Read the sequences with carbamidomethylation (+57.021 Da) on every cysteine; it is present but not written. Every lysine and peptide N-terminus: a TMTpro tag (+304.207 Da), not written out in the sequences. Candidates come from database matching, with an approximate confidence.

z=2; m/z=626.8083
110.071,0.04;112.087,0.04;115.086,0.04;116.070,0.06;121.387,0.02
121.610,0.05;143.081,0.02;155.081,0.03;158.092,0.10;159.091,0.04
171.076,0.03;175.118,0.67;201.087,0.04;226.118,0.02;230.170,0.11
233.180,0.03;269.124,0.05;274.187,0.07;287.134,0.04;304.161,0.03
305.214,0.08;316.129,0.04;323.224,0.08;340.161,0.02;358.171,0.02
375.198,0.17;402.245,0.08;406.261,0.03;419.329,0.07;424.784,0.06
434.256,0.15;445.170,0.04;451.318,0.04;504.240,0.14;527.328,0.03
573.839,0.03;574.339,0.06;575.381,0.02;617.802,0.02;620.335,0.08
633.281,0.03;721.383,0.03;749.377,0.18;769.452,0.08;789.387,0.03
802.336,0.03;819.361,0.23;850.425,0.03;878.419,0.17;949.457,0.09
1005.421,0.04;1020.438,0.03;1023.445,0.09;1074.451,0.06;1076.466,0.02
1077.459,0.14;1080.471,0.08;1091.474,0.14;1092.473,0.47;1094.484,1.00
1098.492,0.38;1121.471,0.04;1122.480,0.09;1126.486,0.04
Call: EWEEAER
Conf.: secure
Mods: only the fixed ones | Formula: C48[13C]7H82N12[15N]2O19 | Precursor error: -2.9 ppm | Intensity explained: 39% | Cleavages seen: 6 of 6 | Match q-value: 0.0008 | Stretches of unproven order: none
Interpreted peaks: immonium R-NH3 112.087 | y1-NH3 158.092 | immonium W 159.091 | y1 175.118 | y2-NH3 287.134 | y2 304.161 | cleaved tag 305.214 | y3-NH3 358.171 | y3 375.198 | a1 406.261 | b1 434.256 | int. WEE 445.170 | y4 504.240 | parent-H2O^2 617.802 | b2 620.335 | y5 633.281 | a3 721.383 | b3 749.377 | y6-NH3 802.336 | y6 819.361 | a4 850.425 | b4 878.419 | b5 949.457

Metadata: Organism: Homo sapiens. The digestion used trypsin. Fragmentation was carried out by HCD, with Orbitrap Exploris 480 as the instrument.